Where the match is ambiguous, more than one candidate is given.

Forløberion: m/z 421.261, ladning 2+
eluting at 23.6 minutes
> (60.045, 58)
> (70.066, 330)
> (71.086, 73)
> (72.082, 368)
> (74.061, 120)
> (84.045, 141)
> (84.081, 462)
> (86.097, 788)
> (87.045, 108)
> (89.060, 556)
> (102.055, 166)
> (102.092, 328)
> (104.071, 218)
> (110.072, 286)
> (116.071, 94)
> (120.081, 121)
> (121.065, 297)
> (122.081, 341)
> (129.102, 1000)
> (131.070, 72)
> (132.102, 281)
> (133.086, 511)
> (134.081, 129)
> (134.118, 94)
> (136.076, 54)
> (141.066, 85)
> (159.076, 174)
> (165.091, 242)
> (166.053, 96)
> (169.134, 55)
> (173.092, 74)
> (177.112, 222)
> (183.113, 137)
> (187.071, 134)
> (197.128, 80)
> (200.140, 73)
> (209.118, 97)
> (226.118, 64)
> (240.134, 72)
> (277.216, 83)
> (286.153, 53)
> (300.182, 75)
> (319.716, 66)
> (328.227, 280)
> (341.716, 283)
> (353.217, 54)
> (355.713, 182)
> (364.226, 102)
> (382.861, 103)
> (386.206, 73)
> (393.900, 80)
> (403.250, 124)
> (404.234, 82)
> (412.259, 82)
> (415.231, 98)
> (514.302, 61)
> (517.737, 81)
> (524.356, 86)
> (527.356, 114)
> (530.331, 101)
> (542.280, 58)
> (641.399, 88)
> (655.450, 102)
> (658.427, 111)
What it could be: {"GEKAKPVL": 0.80, "GEKKAPVL": 0.15}
Peak labels, assuming the first:
70.066,imm. P
72.082,imm. V
84.045,imm. E-H2O
84.081,imm. K-NH3
86.097,imm. L/I
102.055,imm. E
132.102,y1
159.076,a2
187.071,b2
319.716,y6-NH3^2+
328.227,y3
355.713,b7^2+
386.206,b4
412.259,prec-H2O^2+
514.302,b5
527.356,y5
655.450,y6

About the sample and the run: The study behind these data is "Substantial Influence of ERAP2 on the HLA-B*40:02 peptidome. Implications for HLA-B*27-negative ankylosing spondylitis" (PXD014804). The analysed material came from Homo sapiens. The study asks how the aminopeptidase ERAP2 shapes the peptide repertoire presented by HLA-B*40:02, an MHC class I allele linked to ankylosing spondylitis. HLA-B*40:02-bound peptides from wild-type and CRISPR ERAP2-knockout C1R-B*40:02 transfectant cells were compared by label-free quantitative LC-MS/MS, with three independent preparations per cell line. Sample conditions: strain: HMy2.C1R transfected with HLA-B*40:02; material: B lymphoblastoid cells; extract: HLA class I-bound peptides (W6/32 immunoaffinity, acid elution). Protease digestion: not performed. Instrument: Q Exactive; fragmentation: HCD.